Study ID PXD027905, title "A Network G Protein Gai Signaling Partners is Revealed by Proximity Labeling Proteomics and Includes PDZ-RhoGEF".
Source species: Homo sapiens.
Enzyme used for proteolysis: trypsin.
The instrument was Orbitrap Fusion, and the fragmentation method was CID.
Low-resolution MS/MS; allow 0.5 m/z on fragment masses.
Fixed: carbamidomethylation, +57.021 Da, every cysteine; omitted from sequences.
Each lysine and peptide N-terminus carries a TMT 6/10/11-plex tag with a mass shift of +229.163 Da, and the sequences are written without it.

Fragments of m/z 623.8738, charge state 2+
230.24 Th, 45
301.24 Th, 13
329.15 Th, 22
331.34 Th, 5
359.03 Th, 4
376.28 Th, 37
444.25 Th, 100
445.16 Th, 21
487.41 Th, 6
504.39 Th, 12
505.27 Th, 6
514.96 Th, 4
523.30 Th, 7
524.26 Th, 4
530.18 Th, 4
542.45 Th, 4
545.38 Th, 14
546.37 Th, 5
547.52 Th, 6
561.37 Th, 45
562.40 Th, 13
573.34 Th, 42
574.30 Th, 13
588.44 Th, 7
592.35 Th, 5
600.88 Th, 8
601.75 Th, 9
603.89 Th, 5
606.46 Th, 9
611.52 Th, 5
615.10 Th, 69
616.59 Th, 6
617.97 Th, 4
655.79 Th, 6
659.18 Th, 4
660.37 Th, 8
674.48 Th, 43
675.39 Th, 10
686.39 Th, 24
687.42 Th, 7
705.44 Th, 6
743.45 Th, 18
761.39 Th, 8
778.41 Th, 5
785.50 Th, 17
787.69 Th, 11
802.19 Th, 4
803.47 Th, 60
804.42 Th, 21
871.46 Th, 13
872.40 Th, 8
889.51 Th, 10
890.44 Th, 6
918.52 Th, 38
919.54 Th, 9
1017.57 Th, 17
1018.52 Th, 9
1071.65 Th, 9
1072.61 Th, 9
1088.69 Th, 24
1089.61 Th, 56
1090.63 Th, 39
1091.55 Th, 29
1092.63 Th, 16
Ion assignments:
376.28 → y1
504.39 → y2
561.37 → y3
674.48 → y4
803.47 → y5
918.52 → y6
329.15 → b1
444.25 → b2
573.34 → b3
686.39 → b4
743.45 → b5
871.46 → b6
487.41 → y2-NH3
785.50 → y5-H2O
301.24 → a1
545.38 → a3
615.10 → p-H2O++
445.16 → b2 13C
562.40 → y3 13C
574.30 → b3 13C
675.39 → y4 13C
687.42 → b4 13C
804.42 → y5 13C
872.40 → b6 13C
919.54 → y6 13C
Peptide matches:
#1 VDELGQK 99%
Modifications: only the fixed ones
Monoisotopic mass: 1245.7334 Da
Mass error: -0.3 ppm
Bond coverage: 6 of 6
Protein: Disks large homolog 5 (DLG5, Q8TDM6)
Residues: 1103-1109
Neutral mass: 1245.733 Da
Order not fixed by the main ion series: none